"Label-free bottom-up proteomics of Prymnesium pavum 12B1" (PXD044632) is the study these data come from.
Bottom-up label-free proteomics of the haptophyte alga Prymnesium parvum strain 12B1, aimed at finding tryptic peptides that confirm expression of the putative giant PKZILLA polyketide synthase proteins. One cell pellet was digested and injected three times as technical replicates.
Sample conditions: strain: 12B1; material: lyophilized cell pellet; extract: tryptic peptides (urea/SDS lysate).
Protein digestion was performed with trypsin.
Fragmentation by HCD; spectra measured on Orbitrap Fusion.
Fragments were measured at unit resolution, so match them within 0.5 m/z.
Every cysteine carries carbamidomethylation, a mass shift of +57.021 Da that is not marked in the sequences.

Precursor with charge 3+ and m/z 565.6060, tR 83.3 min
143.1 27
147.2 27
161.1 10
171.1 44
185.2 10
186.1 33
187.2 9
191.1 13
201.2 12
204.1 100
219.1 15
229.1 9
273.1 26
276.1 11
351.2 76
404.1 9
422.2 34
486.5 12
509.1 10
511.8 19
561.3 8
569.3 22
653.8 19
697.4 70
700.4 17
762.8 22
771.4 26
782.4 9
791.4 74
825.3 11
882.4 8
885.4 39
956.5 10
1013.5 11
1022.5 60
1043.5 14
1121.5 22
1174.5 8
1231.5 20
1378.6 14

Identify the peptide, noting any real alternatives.
#1 LGMSGQVHNAMFAFGK	0.99

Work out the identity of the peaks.
a2 at 143.1 | y1 at 147.2 | b2 at 171.1 | y2-H2O at 186.1 | y2 at 204.1 | y3 at 351.2 | y4 at 422.2 | y14(3+) at 509.1 | y9(2+) at 511.8 | y10(2+) at 561.3 | y5 at 569.3 | y12(2+) at 653.8 | y13(2+) at 697.4 | y6 at 700.4 | y14(2+) at 762.8 | y7 at 771.4 | y15-H2O(2+) or a8 at 782.4 | y15(2+) at 791.4 | y8 at 885.4 | y9 at 1022.5 | y10 at 1121.5

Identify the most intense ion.
m/z 204.1 is y2: the last 2 residues (GK), charge 1+.

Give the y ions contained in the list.
y1, y2, y3, y4, y5, y6, y7, y8, y9, y10, y12, y13, y14 and y15.